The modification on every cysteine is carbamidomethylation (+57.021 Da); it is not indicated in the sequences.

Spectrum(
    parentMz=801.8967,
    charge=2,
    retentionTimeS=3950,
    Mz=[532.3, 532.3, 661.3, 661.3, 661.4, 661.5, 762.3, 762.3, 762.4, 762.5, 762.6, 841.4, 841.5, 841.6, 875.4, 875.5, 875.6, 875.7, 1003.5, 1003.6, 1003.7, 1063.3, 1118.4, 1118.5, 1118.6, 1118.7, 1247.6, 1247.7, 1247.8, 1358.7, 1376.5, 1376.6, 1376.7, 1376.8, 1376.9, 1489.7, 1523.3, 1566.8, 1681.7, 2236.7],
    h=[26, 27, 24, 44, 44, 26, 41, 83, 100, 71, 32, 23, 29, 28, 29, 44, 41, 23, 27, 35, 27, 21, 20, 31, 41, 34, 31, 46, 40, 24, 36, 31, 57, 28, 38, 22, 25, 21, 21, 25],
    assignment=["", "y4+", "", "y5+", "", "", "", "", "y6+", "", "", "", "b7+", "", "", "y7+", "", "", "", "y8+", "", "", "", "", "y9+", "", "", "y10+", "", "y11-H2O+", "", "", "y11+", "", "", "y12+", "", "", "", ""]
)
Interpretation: ILEEDQLTEDELR
Confidence in the match: 99%
Mods: none; Chemical formula: C67H111N17O28; Cleavages seen: 9 of 12; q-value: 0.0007; Protein match: Lon protease (lon, Q6MTF4); Observed mass: 1601.779 Da; Order not fixed by the main ion series: D10-R13

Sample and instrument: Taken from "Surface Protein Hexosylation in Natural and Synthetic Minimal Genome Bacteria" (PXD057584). Organisms in this study: Mycoplasmoides genitalium G37 and Mycoplasma mycoides subsp. capri str. GM12. The study tests whether the surface protein hexosylation system, which uses hexoses cleaved from exogenous oligosaccharides, is conserved in minimal-genome mycoplasmas, including the synthetic minimal bacterium JCVI-Syn3A. Membrane-enriched proteins were digested and analysed by LC-MS/MS to find hexosylated peptides and sites. Experimental condition: strain: JCVI-Syn3A; material: membrane-enriched cell fraction; genotype: synthetic minimal genome; medium: SP4 medium with 3 mg/mL maltose; time: stationary phase; extract: trypsin/Lys-C digest, C18 cleanup. Proteolysis was carried out with trypsin. Mass spectrometer used: LTQ Orbitrap Velos Pro. Fragment masses are of low resolution, good to about 0.5 m/z.